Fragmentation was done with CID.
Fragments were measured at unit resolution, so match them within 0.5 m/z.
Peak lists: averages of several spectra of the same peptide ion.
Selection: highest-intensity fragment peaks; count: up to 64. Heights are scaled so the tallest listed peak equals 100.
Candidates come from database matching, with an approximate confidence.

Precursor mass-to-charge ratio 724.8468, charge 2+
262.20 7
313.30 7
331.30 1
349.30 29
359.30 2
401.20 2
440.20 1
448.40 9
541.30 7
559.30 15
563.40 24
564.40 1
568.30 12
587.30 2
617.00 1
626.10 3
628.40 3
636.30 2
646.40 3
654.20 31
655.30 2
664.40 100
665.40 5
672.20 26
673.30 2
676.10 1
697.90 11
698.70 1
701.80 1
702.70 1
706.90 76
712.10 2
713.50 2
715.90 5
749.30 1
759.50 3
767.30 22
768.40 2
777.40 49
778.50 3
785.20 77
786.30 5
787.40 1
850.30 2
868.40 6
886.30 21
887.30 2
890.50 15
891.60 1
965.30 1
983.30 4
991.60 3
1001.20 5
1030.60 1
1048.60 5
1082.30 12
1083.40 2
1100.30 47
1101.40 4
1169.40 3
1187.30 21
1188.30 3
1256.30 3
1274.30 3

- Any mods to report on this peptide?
  Yes. Modification(s): cyclisation to pyroglutamate on Q1.

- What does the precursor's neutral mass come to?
  It comes to 1447.679 Da, via (m/z − 1.00728) × 2.

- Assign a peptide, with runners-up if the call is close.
  Q(-17.03)SDSGTLITDVSSR (99%)

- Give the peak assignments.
  y6	664.40
b8	785.20
y7	777.40
b11	1100.30
b7-H2O	654.20
y3	349.30
b7	672.20
y5	563.40
b8-H2O	767.30
b12	1187.30
b9	886.30
y8	890.50
b6	559.30
y11++	568.30
y4	448.40
b6-H2O	541.30
y2	262.20
b9-H2O	868.40
y10	1048.60
precursor-H2O++	715.90
y6 isotope	665.40
b8 isotope	786.30
b10-H2O	983.30
b11 isotope	1101.40
y7 isotope	778.50
b12-H2O	1169.40
y6-H2O	646.40
y7-H2O	759.50
y12++	626.10
b12 isotope	1188.30
y9	991.60
b4	401.20
b9 isotope	887.30
b7 isotope	673.30
y8 isotope	891.60
y5 isotope	564.40